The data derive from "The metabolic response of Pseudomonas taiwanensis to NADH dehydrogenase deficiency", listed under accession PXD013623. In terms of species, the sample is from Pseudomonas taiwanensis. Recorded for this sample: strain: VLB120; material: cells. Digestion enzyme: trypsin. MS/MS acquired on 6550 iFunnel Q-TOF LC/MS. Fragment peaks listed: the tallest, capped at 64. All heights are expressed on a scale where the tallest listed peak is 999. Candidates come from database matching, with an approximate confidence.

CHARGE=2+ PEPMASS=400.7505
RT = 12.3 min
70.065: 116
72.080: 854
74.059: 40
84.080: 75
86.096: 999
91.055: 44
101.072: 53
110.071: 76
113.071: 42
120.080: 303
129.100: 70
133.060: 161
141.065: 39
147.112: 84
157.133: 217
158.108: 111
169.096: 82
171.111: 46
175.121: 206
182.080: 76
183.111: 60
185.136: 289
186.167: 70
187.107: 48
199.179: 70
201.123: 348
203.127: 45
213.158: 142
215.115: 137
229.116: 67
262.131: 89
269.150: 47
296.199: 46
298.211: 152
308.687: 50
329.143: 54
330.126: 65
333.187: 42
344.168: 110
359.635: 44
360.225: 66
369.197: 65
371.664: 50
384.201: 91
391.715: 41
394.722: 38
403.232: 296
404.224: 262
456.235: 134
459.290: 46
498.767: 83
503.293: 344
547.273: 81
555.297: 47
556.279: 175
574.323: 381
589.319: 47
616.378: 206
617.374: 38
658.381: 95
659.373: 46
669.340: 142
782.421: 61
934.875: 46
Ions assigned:
- 175.12: y(1) +R
- 333.19: y(3) +AS
- 404.22: y(4) +A
- 503.29: y(5) +V
- 616.38: y(6) +I
- 308.69: y(6)^2+
- 298.21: b(3) +ALI
- 157.13: a(2)
- 72.08: imm V
- 86.10: imm L/I
Peptide matches: {"ALIVAASR": "95%"}
PTMs: none
Bond coverage: 5 of 7
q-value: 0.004
From protein: Pyridoxine 5'-phosphate synthase (pdxJ, A0ABR6V929)
Protein positions: 239-246
Residues whose order the peaks leave open: A1-L2, A6-S7